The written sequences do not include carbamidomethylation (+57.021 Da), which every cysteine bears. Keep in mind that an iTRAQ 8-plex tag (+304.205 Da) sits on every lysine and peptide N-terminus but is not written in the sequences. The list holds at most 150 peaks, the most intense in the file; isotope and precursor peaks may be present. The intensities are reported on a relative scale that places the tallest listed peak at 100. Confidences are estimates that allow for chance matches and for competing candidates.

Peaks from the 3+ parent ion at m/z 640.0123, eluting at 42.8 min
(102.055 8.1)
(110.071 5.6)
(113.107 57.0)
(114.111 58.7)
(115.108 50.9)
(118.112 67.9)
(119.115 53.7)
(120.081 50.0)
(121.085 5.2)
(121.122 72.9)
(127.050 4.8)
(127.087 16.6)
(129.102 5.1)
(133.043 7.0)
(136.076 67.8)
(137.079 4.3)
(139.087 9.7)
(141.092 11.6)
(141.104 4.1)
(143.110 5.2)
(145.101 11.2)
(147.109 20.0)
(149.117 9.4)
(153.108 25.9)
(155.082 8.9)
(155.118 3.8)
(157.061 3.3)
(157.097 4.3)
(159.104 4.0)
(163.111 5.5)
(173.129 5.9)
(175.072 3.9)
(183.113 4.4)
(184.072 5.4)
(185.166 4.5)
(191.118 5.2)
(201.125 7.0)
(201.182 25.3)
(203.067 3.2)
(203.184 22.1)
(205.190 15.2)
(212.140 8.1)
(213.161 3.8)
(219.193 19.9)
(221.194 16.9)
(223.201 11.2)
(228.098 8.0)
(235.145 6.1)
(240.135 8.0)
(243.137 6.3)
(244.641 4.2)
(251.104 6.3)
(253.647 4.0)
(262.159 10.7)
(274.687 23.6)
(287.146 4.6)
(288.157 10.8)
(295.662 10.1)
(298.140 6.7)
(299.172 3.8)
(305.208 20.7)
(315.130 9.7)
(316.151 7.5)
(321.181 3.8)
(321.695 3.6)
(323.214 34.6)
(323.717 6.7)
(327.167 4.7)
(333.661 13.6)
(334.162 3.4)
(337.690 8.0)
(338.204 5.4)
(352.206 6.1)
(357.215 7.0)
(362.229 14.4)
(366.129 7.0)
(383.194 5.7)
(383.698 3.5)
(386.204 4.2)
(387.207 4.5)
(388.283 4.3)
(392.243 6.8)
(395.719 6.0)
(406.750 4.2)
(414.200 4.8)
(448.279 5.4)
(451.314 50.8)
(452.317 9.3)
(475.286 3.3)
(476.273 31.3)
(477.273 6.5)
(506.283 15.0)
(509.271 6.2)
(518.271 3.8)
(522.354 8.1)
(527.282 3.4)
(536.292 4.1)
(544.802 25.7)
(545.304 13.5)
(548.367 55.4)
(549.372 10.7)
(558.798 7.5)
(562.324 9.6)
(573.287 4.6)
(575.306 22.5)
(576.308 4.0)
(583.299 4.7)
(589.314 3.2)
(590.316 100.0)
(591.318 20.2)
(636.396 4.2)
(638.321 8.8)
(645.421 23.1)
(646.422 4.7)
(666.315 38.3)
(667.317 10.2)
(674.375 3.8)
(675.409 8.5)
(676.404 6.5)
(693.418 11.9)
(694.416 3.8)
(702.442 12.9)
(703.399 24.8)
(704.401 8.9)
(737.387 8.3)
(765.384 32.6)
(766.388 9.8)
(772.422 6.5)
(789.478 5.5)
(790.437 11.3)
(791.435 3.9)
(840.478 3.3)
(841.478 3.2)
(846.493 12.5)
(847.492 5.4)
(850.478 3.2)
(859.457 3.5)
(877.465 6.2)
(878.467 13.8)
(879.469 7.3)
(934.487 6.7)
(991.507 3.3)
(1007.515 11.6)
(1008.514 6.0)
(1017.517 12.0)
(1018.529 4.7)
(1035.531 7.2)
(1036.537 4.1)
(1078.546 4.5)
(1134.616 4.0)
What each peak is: [(451.314, "y1"), (522.354, "y2"), (636.396, "y3"), (693.418, "y4"), (840.478, "y5"), (392.243, "b1"), (506.283, "b2"), (666.315, "b3"), (765.384, "b4"), (878.467, "b5"), (1007.515, "b6"), (1078.546, "b7"), (675.409, "y4-H2O"), (638.321, "a3"), (737.387, "a4"), (850.478, "a5"), (102.055, "E immonium"), (133.043, "C(cam) immonium"), (113.107, "reporter"), (114.111, "reporter"), (115.108, "reporter"), (118.112, "reporter"), (119.115, "reporter"), (121.122, "reporter"), (452.317, "y1 isotope"), (667.317, "b3 isotope"), (694.416, "y4 isotope"), (766.388, "b4 isotope"), (841.478, "y5 isotope"), (879.469, "b5 isotope"), (1008.514, "b6 isotope")]
Candidate: SNCVLEAFGNAK
Reliability: firm
Modified residues: only the fixed ones; Chemical formula: C69[13C]14H136N22[15N]2O25S; Theoretical neutral mass: 1917.0240 Da; Share of listed intensity explained: 34%; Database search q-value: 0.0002

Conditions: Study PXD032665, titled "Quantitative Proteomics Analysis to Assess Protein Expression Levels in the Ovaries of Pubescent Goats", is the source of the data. Sample source (organism): Capra hircus. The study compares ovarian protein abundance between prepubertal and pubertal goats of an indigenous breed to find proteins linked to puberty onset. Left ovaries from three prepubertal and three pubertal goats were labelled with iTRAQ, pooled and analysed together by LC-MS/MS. The sample: strain: Anhui white goat; material: ovary; itraq mix: prepubertal and pubertal ovaries. Digested with trypsin. Source instrument: Q Exactive HF.